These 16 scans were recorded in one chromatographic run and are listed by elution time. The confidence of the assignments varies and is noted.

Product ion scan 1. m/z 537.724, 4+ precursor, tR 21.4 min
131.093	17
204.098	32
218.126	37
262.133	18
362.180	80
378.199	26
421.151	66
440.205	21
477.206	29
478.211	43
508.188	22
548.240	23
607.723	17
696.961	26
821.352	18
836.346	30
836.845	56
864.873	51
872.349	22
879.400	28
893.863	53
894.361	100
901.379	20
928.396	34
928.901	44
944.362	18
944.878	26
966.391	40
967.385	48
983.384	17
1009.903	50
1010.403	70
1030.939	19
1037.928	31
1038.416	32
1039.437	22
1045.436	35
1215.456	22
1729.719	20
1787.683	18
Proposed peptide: unidentified
Measured neutral mass: 2146.867 Da

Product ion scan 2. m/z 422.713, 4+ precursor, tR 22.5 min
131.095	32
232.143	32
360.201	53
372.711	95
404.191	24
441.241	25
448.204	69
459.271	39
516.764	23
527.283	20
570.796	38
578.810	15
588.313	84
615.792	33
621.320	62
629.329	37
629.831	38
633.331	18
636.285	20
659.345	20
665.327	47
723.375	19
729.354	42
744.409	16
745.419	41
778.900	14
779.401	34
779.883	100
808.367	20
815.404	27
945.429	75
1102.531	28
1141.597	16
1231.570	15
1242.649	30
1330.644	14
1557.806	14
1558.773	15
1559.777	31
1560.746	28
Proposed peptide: DSVETSATHREVQTK (confidence 99%)
From protein: Dystonin (Dst, Q91ZU6) | Position in protein: 3934-3948 | Measured neutral mass: 1686.823 Da
Ions assigned:
- z1, 131.10
- z2, 232.14
- z3, 360.20
- z6++, 372.71
- z7++, 441.24
- c4, 448.20
- z4, 459.27
- z9++, 527.28
- z10++, 570.80
- z5, 588.31
- c11++, 615.79
- z11++, 621.32
- c6, 636.29
- c12++, 665.33
- c13++, 729.35
- z6, 744.41
- z6+H, 745.42
- z14++, 778.90
- c14++, 779.88
- c8, 808.37
- c9, 945.43
- z10+H, 1141.60
- z11+H, 1242.65

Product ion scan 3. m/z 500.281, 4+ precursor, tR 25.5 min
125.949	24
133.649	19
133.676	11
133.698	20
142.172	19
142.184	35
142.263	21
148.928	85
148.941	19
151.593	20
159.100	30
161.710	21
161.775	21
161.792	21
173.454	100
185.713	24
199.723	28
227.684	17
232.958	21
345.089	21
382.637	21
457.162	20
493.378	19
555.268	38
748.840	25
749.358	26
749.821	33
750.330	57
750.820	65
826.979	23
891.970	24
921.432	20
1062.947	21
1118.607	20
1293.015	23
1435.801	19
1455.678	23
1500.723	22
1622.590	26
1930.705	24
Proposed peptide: none found
Measured neutral mass: 1997.095 Da

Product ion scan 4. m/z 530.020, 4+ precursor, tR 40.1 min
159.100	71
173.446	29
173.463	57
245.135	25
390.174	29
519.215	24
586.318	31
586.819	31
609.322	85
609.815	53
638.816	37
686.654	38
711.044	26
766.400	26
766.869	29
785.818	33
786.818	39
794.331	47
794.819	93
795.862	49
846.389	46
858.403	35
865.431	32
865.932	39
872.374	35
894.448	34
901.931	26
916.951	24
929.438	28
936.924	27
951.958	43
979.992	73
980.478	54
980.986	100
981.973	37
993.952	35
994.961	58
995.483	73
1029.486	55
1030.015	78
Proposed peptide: unknown
Measured neutral mass: 2116.051 Da

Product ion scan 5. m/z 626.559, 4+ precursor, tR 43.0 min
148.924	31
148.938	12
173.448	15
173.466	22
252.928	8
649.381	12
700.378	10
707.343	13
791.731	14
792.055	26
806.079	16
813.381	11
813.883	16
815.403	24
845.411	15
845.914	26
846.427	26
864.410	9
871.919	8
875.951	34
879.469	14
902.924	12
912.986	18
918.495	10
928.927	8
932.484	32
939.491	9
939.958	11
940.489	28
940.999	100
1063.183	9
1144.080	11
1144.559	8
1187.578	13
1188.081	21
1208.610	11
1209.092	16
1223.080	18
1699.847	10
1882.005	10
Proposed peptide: not identified
Measured neutral mass: 2502.207 Da

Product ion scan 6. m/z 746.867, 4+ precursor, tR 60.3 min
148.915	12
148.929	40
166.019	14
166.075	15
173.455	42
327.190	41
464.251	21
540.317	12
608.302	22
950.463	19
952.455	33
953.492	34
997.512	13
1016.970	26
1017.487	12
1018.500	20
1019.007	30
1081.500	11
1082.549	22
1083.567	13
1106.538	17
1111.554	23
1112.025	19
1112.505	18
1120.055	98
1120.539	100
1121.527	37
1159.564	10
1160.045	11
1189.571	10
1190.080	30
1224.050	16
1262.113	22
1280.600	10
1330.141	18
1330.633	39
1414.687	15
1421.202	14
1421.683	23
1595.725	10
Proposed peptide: QSPPLAGREEEPGLGDSGIQSTPGSGHAPR (confidence 90%)
From protein: Palmitoyltransferase ZDHHC5 (Zdhhc5, Q8VDZ4) | Position in protein: 553-582 | Measured neutral mass: 2983.439 Da
Ions assigned:
- z3, 327.19
- z4, 464.25
- c5, 540.32
- z6, 608.30
- z10, 950.46
- z20++, 952.46
- z21++, 1016.97
- c20++, 1018.50
- c20++ iso1, 1019.01
- z22++, 1081.50
- c10, 1082.55
- z23++, 1159.56
- c24++, 1189.57
- c27++, 1330.14
- c27++ iso1, 1330.63

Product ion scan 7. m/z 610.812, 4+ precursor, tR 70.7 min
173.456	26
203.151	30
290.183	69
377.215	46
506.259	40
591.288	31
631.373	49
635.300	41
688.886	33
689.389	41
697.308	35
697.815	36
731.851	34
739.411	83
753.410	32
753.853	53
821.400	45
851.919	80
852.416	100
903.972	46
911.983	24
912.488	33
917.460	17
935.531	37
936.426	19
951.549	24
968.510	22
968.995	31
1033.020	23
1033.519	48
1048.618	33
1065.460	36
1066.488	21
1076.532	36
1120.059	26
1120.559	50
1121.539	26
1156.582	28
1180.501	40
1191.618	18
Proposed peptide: KGSSEESVDEDRGLVPEPLPTAK (confidence 99%)
From protein: Ankyrin-2 (Ank2, Q8C8R3) | Position in protein: 1697-1719 | Measured neutral mass: 2439.219 Da
Ions assigned:
- c2, 203.15
- c3, 290.18
- c4, 377.22
- c5, 506.26
- z12++, 631.37
- c6, 635.30
- z13++, 688.89
- z13++ iso1, 689.39
- c13++, 697.31
- c13++ iso1, 697.82
- z7, 739.41
- z14++, 753.41
- c14++, 753.85
- c8, 821.40
- c16++, 851.92
- c16++ iso1, 852.42
- z17++, 903.97
- z9, 935.53
- c9, 936.43
- y9, 951.55
- z19++, 1033.02
- z19++ iso1, 1033.52
- z10, 1048.62
- c10, 1065.46
- z20++, 1076.53
- z21++, 1120.06
- c21++, 1120.56
- c11, 1180.50

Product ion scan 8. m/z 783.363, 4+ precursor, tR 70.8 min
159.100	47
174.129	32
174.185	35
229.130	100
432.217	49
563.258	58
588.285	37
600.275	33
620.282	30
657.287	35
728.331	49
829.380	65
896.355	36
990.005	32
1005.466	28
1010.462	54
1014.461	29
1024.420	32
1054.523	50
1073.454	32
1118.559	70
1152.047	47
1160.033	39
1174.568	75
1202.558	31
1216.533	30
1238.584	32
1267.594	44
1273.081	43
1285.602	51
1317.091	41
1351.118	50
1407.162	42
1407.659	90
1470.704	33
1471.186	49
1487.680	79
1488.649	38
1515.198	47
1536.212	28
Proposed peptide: SSEAAHGATLPTRGPELSAQEQM[Oxidation]EGMLC[Carbamidomethyl]R (confidence 85%)
From protein: Spectrin beta chain (Sptbn2, Q68FG2) | Position in protein: 2199-2227 | Measured neutral mass: 3129.423 Da
Ions assigned:
- z1, 159.10
- z3, 432.22
- z4, 563.26
- c6, 600.28
- z5, 620.28
- c7, 657.29
- c8, 728.33
- c9, 829.38
- z7, 896.36
- c20++, 990.01
- z8, 1024.42
- c21++, 1054.52
- c22++, 1118.56
- z20++, 1152.05
- z21++, 1202.56
- c27++, 1407.16
- c27++ iso1, 1407.66
- z27++, 1470.70

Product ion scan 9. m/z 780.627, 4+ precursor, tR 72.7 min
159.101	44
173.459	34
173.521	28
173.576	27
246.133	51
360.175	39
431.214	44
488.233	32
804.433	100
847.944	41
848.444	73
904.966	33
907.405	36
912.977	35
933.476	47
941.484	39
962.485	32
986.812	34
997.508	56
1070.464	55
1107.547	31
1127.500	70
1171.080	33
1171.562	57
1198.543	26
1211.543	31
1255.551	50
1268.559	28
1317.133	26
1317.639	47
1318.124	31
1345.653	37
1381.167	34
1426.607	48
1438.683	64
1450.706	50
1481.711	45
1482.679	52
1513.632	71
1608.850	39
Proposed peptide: FGDEMPGRYGAGGGGSGPAAGVVVGAAGGRGAGGSR (confidence 90%)
Measured neutral mass: 3118.479 Da
Ions assigned:
- z1, 159.10
- z2, 246.13
- z4, 360.18
- z5, 431.21
- z6, 488.23
- z20++, 804.43
- z21++, 847.94
- z21++ iso1, 848.44
- z23++, 904.97
- c8, 907.41
- z24++, 933.48
- z26++, 997.51
- c9, 1070.46
- z28++, 1107.55
- c10, 1127.50
- c11, 1198.54
- c12, 1255.55
- c30++, 1317.13
- c30++ iso1, 1317.64
- c31++, 1345.65
- c32++, 1381.17
- c15, 1426.61
- c35++, 1481.71
- c16, 1513.63
- z20+H, 1608.85

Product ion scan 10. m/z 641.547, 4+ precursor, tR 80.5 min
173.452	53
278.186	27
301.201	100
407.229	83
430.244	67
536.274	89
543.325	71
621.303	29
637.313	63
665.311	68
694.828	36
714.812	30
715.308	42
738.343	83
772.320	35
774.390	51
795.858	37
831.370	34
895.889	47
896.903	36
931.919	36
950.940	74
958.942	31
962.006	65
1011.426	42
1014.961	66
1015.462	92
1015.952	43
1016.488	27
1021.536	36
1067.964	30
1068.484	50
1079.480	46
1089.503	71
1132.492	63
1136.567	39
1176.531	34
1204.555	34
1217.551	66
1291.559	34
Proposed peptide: FIEEESLRDHDSDAEAC[Carbamidomethyl]LEAVK (confidence 99%)
From protein: FERRY endosomal RAB5 effector complex subunit 3 (Ferry3, Q91YN0) | Position in protein: 68-89 | Measured neutral mass: 2562.159 Da
Ions assigned:
- c2, 278.19
- z3, 301.20
- c3, 407.23
- z4, 430.24
- c4, 536.27
- z5, 543.33
- c10++, 637.31
- c5, 665.31
- c11++, 694.83
- z13++, 714.81
- z13++ iso1, 715.31
- c12++, 738.34
- z14++, 772.32
- z7, 774.39
- c13++, 795.86
- c14++, 831.37
- c15++, 895.89
- c17++, 1011.43
- z18++, 1014.96
- z18++ iso1, 1015.46
- c8, 1021.54
- c18++, 1067.96
- z19++, 1079.48
- z10, 1089.50
- c19++, 1132.49
- c9, 1136.57
- z11, 1176.53
- c21++, 1217.55
- z12, 1291.56

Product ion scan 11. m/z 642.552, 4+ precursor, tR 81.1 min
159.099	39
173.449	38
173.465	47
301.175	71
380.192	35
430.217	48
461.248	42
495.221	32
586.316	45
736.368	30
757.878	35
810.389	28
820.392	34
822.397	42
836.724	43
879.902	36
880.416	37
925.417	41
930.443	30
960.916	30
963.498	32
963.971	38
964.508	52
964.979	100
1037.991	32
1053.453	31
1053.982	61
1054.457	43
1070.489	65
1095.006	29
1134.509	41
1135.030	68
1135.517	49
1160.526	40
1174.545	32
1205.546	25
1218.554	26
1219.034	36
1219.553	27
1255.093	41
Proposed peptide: FGSADNIAHLKDPMEDGPPEEAAR (confidence 90%)
From protein: Transmembrane and coiled-coil domains protein 2 (Tmcc2, Q80W04) | Position in protein: 433-456 | Measured neutral mass: 2566.179 Da
Ions assigned:
- z1, 159.10
- z3, 301.18
- c4, 380.19
- z4, 430.22
- c5, 495.22
- c11++, 586.32
- c14++, 757.88
- z8, 810.39
- c15++, 822.40
- c16++, 879.90
- z9, 925.42
- c9, 930.44
- z10, 1054.46
- z20++, 1095.01
- c21++, 1134.51
- c23++, 1205.55

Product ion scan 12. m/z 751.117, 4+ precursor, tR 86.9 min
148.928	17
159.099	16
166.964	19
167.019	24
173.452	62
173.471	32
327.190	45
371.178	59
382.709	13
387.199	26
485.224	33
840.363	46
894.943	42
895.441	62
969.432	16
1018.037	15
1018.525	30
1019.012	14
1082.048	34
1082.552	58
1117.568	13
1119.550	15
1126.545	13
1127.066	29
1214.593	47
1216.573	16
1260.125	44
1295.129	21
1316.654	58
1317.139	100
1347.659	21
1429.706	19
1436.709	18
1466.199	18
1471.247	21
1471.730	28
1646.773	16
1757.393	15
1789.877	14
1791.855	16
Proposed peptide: EYYTQLEGGRVPVHAVAFQEPENDPR (confidence 60%)
Measured neutral mass: 3000.439 Da
Ions assigned:
- z1, 159.10
- z3, 371.18
- y3, 387.20
- z4, 485.22
- z7, 840.36
- z16++, 894.94
- z16++ iso1, 895.44
- z8+H, 969.43
- c18++, 1018.04
- c19++, 1082.05
- c19++ iso1, 1082.55
- c10, 1214.59
- c23++, 1316.65

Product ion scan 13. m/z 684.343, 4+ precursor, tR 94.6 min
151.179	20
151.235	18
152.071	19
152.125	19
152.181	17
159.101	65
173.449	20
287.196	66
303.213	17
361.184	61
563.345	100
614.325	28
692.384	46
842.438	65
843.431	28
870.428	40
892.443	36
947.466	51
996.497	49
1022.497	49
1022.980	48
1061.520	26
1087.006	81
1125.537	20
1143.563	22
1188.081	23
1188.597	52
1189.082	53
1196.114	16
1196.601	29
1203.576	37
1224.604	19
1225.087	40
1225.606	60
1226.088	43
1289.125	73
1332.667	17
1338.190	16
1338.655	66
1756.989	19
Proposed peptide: unidentified
Measured neutral mass: 2733.343 Da

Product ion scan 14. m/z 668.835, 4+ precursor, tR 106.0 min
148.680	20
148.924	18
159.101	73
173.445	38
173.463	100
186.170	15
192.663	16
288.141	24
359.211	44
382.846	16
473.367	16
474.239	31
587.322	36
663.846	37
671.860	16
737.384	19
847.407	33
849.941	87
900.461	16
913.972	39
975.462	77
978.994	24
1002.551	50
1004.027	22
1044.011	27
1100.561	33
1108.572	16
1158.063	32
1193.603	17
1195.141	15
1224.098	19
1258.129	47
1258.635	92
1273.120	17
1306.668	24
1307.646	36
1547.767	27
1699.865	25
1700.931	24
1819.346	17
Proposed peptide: IPMDIMEQQPFLSDNKPLDRER (confidence 90%)
From protein: Electrogenic sodium bicarbonate cotransporter 1 (Slc4a4, O88343) | Position in protein: 1047-1068 | Measured neutral mass: 2671.311 Da
Ions assigned:
- z1, 159.10
- z2, 288.14
- c3, 359.21
- c4, 474.24
- c5, 587.32
- z11++, 663.85
- z12++, 737.38
- c7, 847.41
- z14++, 849.94
- z15++, 913.97
- c8, 975.46
- z17++, 1044.01
- z18++, 1100.56
- z19++, 1158.06
- c20++, 1193.60
- c21++, 1258.13
- c21++ iso1, 1258.64
- c13, 1547.77

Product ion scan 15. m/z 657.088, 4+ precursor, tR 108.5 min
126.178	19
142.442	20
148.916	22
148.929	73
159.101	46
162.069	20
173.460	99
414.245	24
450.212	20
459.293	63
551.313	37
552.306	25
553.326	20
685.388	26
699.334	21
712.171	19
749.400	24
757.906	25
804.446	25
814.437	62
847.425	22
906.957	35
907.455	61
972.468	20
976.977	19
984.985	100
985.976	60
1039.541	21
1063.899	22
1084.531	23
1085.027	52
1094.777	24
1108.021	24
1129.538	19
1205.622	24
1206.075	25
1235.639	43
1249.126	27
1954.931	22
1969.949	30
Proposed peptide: AKLEEPEMPSQLFTLGASEHSPVK (confidence 90%)
From protein: Nectin-2 (Nectin2, P32507) | Position in protein: 404-427 | Measured neutral mass: 2624.323 Da
Ions assigned:
- z4, 414.25
- c4, 459.29
- z5, 551.31
- c6, 685.39
- z14++, 749.40
- c7, 814.44
- z17++, 906.96
- z17++ iso1, 907.46
- z20++, 1084.53
- z20++ iso1, 1085.03
- c10, 1129.54

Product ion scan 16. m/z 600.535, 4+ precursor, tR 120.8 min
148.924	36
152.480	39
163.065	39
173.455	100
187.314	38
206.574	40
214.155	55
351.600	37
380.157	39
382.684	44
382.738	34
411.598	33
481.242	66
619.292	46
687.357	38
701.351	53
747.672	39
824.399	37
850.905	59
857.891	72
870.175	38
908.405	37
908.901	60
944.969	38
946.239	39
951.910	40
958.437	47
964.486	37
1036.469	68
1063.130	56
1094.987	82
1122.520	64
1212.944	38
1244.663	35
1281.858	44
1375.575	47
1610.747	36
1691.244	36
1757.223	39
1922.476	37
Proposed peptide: VPDAVSDMLMSEFHHAETVQR (confidence 90%)
From protein: Protein unc-80 homolog (Unc80, Q8BLN6) | Position in protein: 1690-1710 | Measured neutral mass: 2398.111 Da
Ions assigned:
- c2, 214.16
- z8++, 481.24
- z10++, 619.29
- z6, 687.36
- c7, 701.35
- z7, 824.40
- z18++, 1036.47

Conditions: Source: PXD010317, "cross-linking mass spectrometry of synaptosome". The sample originates from Mus musculus. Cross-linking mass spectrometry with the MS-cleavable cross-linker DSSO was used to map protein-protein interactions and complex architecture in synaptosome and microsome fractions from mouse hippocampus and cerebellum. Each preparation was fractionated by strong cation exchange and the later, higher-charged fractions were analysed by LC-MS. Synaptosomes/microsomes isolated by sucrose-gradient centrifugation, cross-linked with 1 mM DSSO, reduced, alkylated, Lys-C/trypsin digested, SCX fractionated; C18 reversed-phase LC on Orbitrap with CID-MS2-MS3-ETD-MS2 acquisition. Sample conditions: run type: fraction series; strain: C57BL/6; material: cerebellum; extract: synaptosome fraction; treatment: DSSO cross-linking; fraction: SCX fraction 17. The proteins had been digested by trypsin. These are ETD spectra acquired on LTQ Orbitrap Elite.